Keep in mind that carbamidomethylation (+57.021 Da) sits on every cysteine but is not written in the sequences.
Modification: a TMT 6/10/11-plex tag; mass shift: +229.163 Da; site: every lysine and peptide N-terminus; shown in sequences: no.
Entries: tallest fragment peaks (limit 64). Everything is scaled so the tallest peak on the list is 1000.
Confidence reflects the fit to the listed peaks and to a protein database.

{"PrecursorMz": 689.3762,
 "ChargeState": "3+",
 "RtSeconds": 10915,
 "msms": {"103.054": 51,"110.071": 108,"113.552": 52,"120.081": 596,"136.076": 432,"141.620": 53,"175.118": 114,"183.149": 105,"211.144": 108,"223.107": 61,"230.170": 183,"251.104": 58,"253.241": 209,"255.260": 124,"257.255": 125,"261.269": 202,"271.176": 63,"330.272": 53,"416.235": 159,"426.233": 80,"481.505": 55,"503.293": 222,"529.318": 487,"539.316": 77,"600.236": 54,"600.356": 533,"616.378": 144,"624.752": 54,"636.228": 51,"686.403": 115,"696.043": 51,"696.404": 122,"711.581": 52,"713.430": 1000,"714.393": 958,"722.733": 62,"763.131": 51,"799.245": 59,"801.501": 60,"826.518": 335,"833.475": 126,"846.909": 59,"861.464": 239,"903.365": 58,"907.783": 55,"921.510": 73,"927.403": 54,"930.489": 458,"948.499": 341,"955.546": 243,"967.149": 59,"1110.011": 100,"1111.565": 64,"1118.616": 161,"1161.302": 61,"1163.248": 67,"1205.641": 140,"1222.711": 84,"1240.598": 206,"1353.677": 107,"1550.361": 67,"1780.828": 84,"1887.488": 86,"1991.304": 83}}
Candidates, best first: {"GELANFSYELPISQIR": "very high"}
Mods: only the fixed ones
Theoretical neutral mass: 2065.1047 Da
Explained intensity: 76%
Cleavages seen: 12 of 15
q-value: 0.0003
Source protein: EDR1/CTR1/ARMC3-like peptidase-like domain-containing protein (MGAL_10B053277, A0A8B6FWK6)
Position in protein: 778-793
Taxon: Mytilus galloprovincialis
Order taken from the database: G1-E2, S13-I15
Fragment ions:
imm F 120.081
imm Y 136.076
y1 175.118
internal LP-CO 183.149
internal LP 211.144
internal SY-CO 223.107
intact tag 230.170
internal SY 251.104
y2-NH3 271.176
b2 416.235
internal PISQ 426.233
y4 503.293
b3 529.318
internal PISQI 539.316
b4 600.356
y5 616.378
a5 686.403
y6-NH3 696.404
y6 713.430
b5 714.393
y7 826.518
a6 833.475
b6 861.464
b7-H2O 930.489
b7 948.499
y8 955.546
b8 1111.565
y9 1118.616
y10 1205.641
b9 1240.598
b10 1353.677

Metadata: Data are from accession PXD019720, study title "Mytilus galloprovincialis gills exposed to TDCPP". Derived from Mytilus galloprovincialis. Sample conditions: run type: fraction series; material: gills; mixed conditions: control, solvent control (acetone) and TDCPP 10 µg/L at 7 and 28 days; extract: high pH reversed-phase peptide fraction; fraction: fraction 5. The digesting enzyme was trypsin. Instrument | LTQ Orbitrap Elite.